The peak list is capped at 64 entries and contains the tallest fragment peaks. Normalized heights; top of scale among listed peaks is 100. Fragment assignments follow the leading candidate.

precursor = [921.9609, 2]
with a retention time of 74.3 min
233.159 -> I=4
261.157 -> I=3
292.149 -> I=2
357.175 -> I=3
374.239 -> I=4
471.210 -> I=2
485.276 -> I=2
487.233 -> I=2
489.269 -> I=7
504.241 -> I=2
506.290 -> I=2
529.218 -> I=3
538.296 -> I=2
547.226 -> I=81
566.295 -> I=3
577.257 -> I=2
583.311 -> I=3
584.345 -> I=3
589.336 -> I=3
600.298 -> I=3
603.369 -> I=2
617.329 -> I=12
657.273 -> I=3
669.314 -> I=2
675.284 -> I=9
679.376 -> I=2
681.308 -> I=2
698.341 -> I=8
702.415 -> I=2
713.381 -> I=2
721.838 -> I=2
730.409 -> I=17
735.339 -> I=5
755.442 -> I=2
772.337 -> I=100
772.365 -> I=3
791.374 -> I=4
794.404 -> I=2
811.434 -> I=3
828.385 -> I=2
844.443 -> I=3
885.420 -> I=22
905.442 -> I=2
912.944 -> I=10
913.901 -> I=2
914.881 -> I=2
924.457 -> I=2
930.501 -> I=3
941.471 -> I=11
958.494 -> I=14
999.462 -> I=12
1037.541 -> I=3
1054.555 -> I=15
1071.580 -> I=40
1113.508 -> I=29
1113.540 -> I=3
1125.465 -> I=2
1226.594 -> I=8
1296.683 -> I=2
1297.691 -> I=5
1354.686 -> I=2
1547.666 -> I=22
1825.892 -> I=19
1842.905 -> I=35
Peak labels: 772.34 y6 | 547.23 y4 | 1071.58 b9 | 1842.91 precursor | 1113.51 y9 | 885.42 y7 | 730.41 b6 | 1054.56 b9-NH3 | 958.49 b8 | 617.33 b5 | 999.46 y8 | 941.47 b8-NH3 | 912.94 precursor-H2O^2+ | 675.28 y5 | 1226.59 y10 | 489.27 b4 | 735.34 y12^2+ | 374.24 b3 | 261.16 b2 | 844.44 b7 | 930.50 a8 | 657.27 y5-H2O | 357.18 int IDQ | 600.30 b5-NH3 | 529.22 y4-H2O | 713.38 b6-NH3 | 702.42 a6 | 504.24 int FIDQ | 1296.68 b11 | 669.31 y11-NH3^2+
Call: LFIDQLNNLPQPC(cam)DR [99%]
Modified residues: carbamidomethylation on C13 | Formula: C80H127N23O25S | Calculated mass: 1841.9094 Da | Mass error: -1.2 ppm | Explained intensity: 79% | Cleavages seen: 10 of 14 | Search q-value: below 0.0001 | Source protein: Collagen alpha-1(VI) chain (LOC113110822, A0A6P6QF81) | Location: 65-79 | Measured neutral mass: 1841.907 Da

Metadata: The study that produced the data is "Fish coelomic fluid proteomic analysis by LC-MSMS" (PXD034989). The digesting enzyme was trypsin. The experiment used timsTOF Pro as its mass spectrometer.